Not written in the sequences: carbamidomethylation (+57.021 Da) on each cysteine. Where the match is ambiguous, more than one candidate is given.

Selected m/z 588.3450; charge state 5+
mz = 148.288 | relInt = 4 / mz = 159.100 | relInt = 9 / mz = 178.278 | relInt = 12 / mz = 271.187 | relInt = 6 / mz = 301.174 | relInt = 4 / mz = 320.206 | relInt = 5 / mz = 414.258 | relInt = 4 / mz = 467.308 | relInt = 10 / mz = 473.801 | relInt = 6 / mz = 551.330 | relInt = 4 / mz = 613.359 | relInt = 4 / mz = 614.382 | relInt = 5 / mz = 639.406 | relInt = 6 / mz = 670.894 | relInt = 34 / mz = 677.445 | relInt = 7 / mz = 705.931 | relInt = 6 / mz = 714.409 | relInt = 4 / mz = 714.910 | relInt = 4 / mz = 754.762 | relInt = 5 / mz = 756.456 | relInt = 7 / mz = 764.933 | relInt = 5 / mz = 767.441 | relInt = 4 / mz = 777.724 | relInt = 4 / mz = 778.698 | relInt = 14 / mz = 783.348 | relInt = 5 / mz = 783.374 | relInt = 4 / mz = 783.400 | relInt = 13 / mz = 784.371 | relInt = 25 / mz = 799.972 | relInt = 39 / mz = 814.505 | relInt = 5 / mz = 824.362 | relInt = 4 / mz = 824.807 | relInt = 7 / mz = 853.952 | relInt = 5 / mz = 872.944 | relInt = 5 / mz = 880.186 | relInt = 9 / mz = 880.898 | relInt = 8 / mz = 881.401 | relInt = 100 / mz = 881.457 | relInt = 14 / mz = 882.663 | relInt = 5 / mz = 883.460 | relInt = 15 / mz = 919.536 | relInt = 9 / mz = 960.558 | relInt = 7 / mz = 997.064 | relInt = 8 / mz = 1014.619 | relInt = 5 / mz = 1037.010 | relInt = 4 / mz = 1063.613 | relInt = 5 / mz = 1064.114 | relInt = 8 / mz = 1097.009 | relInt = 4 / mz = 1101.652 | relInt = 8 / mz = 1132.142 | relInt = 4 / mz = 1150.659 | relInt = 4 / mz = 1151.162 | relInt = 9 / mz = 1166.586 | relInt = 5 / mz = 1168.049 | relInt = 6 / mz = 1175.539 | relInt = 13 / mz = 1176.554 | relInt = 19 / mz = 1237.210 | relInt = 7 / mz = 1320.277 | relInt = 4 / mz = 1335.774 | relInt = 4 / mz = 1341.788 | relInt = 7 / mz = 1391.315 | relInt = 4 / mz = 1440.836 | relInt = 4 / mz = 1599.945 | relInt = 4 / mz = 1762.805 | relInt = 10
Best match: RPVPLPHSLSIPVTSEPPALPPKPLAAR (very strong, 99%)
Modifications: none | Molecular formula: C136H225N37O35 | Monoisotopic mass: 2936.6964 Da | Mass error: -2.6 ppm | Bonds covered: 14 of 27 | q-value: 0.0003 | Source protein: Dedicator of cytokinesis protein 4 (Dock4, P59764) | Location: 1924-1951 | Precursor neutral mass: 2936.689 Da | Stretches of unproven order: R1-P2, V3-P4, L5-P6, S8-L9, I11-V13, E16-A19, L20-P22, K23-P24
Matched peaks: z1 = 159.10 | c2 = 271.19 | z3 = 301.17 | z6++ = 320.21 | z4 = 414.26 | c4 = 467.31 | z9++ = 473.80 | c10++ = 551.33 | z18+++ = 613.36 | z6 = 639.41 | z13++ = 670.89 | c6 = 677.45 | c13++ = 705.93 | z14++ = 714.41 | z14++ 13C = 714.91 | z22+++ = 754.76 | c14++ = 756.46 | z15++ = 764.93 | c22+++ = 767.44 | c15++ = 799.97 | c7 = 814.51 | z24+++ = 824.81 | c25+++ = 880.19 | z18++ = 919.54 | c19++ = 997.06 | c9 = 1014.62 | c10 = 1101.65 | c22++ = 1150.66 | c22++ 13C = 1151.16 | z13+H = 1341.79

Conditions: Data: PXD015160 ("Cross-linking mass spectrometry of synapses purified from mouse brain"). Biological source: Mus musculus. Experimental condition: material: hippocampal synaptosomes; treatment: DSSO cross-linking. Proteins were proteolysed with trypsin. The peptide ions were fragmented by ETD; the mass spectrometer was LTQ Orbitrap.